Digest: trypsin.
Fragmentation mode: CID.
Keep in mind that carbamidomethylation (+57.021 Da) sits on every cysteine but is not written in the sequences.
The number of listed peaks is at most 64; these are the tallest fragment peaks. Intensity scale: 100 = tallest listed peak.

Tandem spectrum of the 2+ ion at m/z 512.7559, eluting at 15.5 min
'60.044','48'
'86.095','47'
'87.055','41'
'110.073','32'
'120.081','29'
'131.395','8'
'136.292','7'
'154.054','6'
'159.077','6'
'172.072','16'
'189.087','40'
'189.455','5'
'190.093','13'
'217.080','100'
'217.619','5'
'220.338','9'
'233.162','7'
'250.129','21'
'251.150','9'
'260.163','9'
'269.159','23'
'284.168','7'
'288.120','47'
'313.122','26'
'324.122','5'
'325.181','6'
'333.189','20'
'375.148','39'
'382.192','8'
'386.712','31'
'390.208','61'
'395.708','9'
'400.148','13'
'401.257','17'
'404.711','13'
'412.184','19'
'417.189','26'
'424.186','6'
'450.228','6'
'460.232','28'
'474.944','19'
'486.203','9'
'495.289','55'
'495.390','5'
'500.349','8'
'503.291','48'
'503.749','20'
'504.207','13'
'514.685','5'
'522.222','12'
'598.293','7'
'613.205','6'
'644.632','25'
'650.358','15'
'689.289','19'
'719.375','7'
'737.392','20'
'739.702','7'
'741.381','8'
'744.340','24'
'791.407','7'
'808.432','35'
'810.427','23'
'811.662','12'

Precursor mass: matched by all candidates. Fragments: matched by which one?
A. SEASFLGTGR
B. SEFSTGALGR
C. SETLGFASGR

Selected: A, SEASFLGTGR.

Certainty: near certain
Peak assignments: {"60.04": "a1", "86.10": "L/I immonium", "120.08": "F immonium", "159.08": "internal-AS", "189.09": "a2", "217.08": "b2", "288.12": "b3", "333.19": "y3", "375.15": "b4", "390.21": "y4", "395.71": "y8-H2O++", "460.23": "y9-H2O++", "503.29": "y5", "503.75": "precursor-H2O++", "504.21": "b5-H2O", "522.22": "b5", "650.36": "y6", "719.38": "y7-H2O", "737.39": "y7", "791.41": "y8-NH3", "808.43": "y8"}